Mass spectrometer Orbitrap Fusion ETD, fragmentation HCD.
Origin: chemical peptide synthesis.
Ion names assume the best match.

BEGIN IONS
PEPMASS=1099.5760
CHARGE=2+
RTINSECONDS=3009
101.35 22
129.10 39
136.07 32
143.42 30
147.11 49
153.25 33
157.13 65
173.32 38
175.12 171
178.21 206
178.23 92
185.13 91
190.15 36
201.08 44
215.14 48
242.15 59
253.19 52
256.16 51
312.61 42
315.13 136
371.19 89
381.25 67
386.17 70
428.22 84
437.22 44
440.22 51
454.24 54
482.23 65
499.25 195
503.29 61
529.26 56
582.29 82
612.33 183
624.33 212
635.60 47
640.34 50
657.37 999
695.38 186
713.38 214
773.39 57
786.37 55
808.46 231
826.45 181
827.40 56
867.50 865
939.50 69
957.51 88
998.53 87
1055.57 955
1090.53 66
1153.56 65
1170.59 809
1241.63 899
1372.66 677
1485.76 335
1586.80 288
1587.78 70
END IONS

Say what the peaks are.
y1+	175.12
y5+	503.29
y7+	657.37
y9+	867.50
y10+	998.53
y11+	1055.57
y12+	1170.59
y13+	1241.63
y14+	1372.66
y15+	1485.76
y16+	1586.80
b2+	185.13
b3+	256.16
b4+	371.19
b5+	499.25
b6+	612.33
b7+	713.38
b9+	957.51
y7-NH3+	640.34
y12-NH3+	1153.56
b5-NH3+	482.23
b7-H2O+	695.38
b8-H2O+	808.46
b9-H2O+	939.50
a2+	157.13
internal LT	215.14
internal QL	242.15
internal ADQ	315.13
internal IADQ	428.22
y16+ 13C	1587.78

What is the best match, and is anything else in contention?
AIADQLTLMAN(deam)GMPLPGGGTLR
How sure: 0.90
Lower-ranked matches: n/a